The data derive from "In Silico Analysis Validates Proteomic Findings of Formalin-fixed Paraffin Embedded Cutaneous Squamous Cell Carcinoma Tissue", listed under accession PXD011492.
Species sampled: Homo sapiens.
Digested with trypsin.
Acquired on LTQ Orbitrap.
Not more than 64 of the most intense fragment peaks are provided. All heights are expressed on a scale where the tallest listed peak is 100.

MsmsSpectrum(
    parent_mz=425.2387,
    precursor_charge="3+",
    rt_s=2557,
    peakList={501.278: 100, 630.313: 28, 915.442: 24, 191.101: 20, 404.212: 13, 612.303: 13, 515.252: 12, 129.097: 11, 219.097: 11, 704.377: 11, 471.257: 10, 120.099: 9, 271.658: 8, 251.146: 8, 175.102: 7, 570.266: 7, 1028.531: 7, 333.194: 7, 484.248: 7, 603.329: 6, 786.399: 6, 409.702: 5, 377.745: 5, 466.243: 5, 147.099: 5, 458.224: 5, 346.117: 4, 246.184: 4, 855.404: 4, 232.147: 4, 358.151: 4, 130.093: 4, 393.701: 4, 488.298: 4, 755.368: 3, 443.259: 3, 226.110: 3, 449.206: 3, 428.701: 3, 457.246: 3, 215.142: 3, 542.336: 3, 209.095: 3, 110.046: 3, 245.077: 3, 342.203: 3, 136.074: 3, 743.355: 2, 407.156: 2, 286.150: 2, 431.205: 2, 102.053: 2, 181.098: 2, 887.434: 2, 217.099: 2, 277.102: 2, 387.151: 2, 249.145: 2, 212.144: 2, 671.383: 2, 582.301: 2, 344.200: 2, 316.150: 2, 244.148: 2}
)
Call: (cam)-RKEVTDEIVK (about even, 40%); RK(cam)EVTDEIVK (less likely, 10%); RKE(cam)VTDEIVK (less likely, 10%)
Same sequence; the site is what is uncertain.
Precursor neutral mass: 1272.694 Da
Labelled peaks (top candidate): 102.053 is imm. E, 246.184 is y2, 393.701 is b6++, 443.259 is a3, 458.224 is b7++, 471.257 is b3, 488.298 is y4, 603.329 is y5, 671.383 is b5, 704.377 is y6, 786.399 is b6, 915.442 is b7, 1028.531 is b8